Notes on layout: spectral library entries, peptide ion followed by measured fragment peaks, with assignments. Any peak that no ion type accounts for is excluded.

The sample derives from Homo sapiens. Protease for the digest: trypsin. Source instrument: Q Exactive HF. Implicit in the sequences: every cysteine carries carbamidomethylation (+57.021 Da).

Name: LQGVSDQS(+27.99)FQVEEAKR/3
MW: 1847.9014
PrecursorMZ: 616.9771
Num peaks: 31
120.081 88 Imm-F
129.103 99 GV-CO internal
157.097 27 GV internal
173.093 12 EA-CO internal
175.120 100 y1
186.089 11 QG internal
201.087 12 EA internal
203.067 17 SD internal
225.124 31 b2-NH3
242.151 67 b2
244.095 18 DQ internal
299.173 25 b3
303.216 11 y2
374.253 24 y3
490.228 18 S(+27.99)FQV internal
503.299 30 y4
625.315 16 y10²⁺
632.340 90 y5
682.827 10 y11²⁺
717.837 10 y12-NH3²⁺
726.345 40 y12²⁺
731.409 91 y6
842.446 16 y7-NH3
859.468 50 y7
859.914 12 y15-NH3²⁺
1006.533 35 y8
1104.540 15 y9-NH3
1121.565 60 y9
1232.599 11 y10-NH3
1249.622 14 y10
1451.688 21 y12
Probability: 90%